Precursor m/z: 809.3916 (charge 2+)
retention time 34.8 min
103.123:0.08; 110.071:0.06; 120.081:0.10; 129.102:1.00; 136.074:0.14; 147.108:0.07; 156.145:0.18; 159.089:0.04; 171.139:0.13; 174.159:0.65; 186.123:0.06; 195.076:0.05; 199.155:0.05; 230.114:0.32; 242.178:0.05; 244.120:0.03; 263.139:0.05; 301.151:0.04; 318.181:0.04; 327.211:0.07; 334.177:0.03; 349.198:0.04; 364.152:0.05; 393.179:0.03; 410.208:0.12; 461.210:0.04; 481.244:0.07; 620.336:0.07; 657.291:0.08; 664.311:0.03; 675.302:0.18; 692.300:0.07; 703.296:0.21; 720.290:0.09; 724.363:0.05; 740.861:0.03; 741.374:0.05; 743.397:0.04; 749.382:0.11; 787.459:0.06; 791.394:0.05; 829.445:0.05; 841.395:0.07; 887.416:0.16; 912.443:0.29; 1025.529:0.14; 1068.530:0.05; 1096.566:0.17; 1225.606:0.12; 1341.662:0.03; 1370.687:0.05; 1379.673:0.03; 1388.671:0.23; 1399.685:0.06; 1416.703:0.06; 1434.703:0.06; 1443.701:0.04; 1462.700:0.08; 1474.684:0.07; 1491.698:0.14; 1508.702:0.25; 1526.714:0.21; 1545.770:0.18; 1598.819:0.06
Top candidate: TQYEAIYESAISSR
Probability: 0.99
Alternatives: none close
Precursor error: +0.3 ppm
Backbone bonds with an ion: 7 of 13
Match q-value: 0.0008
Measured neutral mass: 1616.769 Da
Fragment annotation:
- 136.074: immonium Y
- 230.114: b2
- 364.152: int(YEA)
- 393.179: b3
- 620.336: y6
- 749.382: y7
- 912.443: y8
- 1025.529: y9
- 1096.566: y10
- 1225.606: y11
- 1388.671: y12

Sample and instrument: Proteins were subjected to digestion with trypsin.